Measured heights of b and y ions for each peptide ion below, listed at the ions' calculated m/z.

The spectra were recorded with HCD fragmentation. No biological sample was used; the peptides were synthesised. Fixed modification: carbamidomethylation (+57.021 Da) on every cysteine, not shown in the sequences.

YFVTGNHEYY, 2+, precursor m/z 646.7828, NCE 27
311.14;999 b2
982.43;909 y8
883.36;729 y7
782.31;220 y6
1129.49;170 y9
182.08;130 y1
948.42;130 b8
611.25;100 y4
1111.48;100 b9
410.21;80 b3
345.14;50 y2
725.29;40 y5
474.71;30 b8++
491.72;30 y8++
511.26;30 b4
556.25;30 b9++
819.38;30 b7
442.18;10 y7++

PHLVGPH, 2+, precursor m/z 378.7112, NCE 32
235.12;999 b2
156.08;599 y1
310.15;539 y3
330.18;460 y6++
409.22;390 y4
253.13;350 y2
522.30;350 y5
504.29;160 b5
659.36;100 y6
348.20;70 b3
447.27;20 b4

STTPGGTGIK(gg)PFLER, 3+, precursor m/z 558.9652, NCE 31
661.37;999 y5
693.38;909 y12++
743.90;230 y13++
331.19;170 y5++
452.26;140 y6++
903.50;140 y6
189.09;110 b2
175.12;90 y1
417.25;70 y3
1073.61;70 y8
564.31;60 y4
644.85;60 y11++
304.16;50 y2
616.34;50 y10++
537.31;40 y8++
587.83;40 y9++
1288.70;30 y11
508.80;20 y7++
1016.59;20 y7
1174.66;20 y9
1231.68;20 y10

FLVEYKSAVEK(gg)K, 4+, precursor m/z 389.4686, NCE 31
389.25;999 y2
261.16;290 b2
775.43;260 y6
518.29;150 y3
147.11;120 y1
533.80;120 y8++
598.32;120 y9++
647.85;110 y10++
452.27;100 y7++
688.40;80 y5
617.36;70 y4
519.29;40 b9++
903.53;40 y7
360.23;30 b3
489.27;20 b4
309.18;10 y4++
652.33;10 b5
867.46;10 b7
938.50;10 b8
1066.59;10 y8

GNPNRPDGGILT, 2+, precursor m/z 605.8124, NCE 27
520.28;999 y10++
978.48;839 b10
546.28;639 b11++
1039.55;440 y10
233.15;390 y2
489.74;270 b10++
672.36;240 y7
539.27;230 b5
172.07;190 b2
1091.56;150 b11
120.07;130 y1
865.39;100 b9
751.35;70 b7
942.50;70 y9
828.46;50 y8
577.30;30 y11++
575.30;20 y6

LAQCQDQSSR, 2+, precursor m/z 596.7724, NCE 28
880.36;999 y7
504.71;979 y8++
720.33;390 y6
592.27;340 y5
1008.42;320 y8
349.18;290 y3
477.24;290 y4
540.23;290 y9++
185.13;250 b2
313.19;200 b3
175.12;180 y1
440.68;140 y7++
1079.45;140 y9
262.15;70 y2
473.22;50 b4

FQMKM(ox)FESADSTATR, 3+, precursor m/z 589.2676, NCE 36
535.28;999 y5
650.31;979 y6
808.38;619 y8
721.35;400 y7
175.12;380 y1
276.13;350 b2
347.20;350 y3
448.25;310 y4
937.42;210 y9
1084.49;180 y10
407.17;80 b3
682.31;60 b5
276.17;50 y2

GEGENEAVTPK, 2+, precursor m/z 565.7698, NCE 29
244.17;999 y2
345.21;869 y3
187.07;789 b2
944.47;729 y9
758.40;470 y7
515.32;340 y5
244.09;240 b3
644.36;220 y6
147.11;190 y1
444.28;120 y4
373.14;90 b4
887.45;90 y8
786.33;50 b8
616.22;40 b6
379.71;30 y7++
472.74;30 y9++
687.26;20 b7

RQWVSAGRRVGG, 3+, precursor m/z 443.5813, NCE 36
471.25;999 b3
586.82;450 y11++
522.79;387 y10++
285.17;350 b2
570.31;287 b4
429.75;175 y9++
657.35;175 b5
236.13;137 b3++
388.23;125 y4
133.06;112 y2
759.42;100 y8
380.21;87 y8++
329.18;62 b5++
858.49;50 y9
336.70;37 y7++
549.31;37 b9++
672.39;37 y7
232.13;25 y3
285.66;25 b4++
301.18;25 y6++
627.35;25 b11++
785.41;25 b7
1044.57;25 y10

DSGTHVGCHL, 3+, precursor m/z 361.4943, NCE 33
361.67;999 y6++
269.16;959 y2
486.21;909 y4
585.28;709 y5
132.10;280 y1
412.20;280 y7++
440.71;280 y8++
429.19;180 y3
722.34;180 y6
203.07;160 b2
484.22;100 y9++
293.14;60 y5++

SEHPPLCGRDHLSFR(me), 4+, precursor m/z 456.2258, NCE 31
490.25;999 y12+++
686.35;899 y11++
423.24;440 y3
581.28;440 y9++
457.90;350 y11+++
637.82;250 y10++
354.14;220 b3
734.88;160 y12++
501.27;150 y8++
643.79;130 b11++
189.13;100 y1
467.22;100 b12+++
673.38;80 y5
336.20;70 y2
575.26;70 b10++
217.08;40 b2
451.19;40 b4
535.94;30 y13+++
548.25;30 b5
661.33;30 b6
268.66;10 y4++

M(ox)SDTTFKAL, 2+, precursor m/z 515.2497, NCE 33
331.23;999 y3
132.10;979 y1
235.07;859 b2
203.14;779 y2
579.35;549 y5
478.30;539 y4
680.40;370 y6
350.10;350 b3
795.42;340 y7
882.46;310 y8
451.15;190 b4
699.27;120 b6
898.40;110 b8
449.70;80 b8++
827.36;40 b7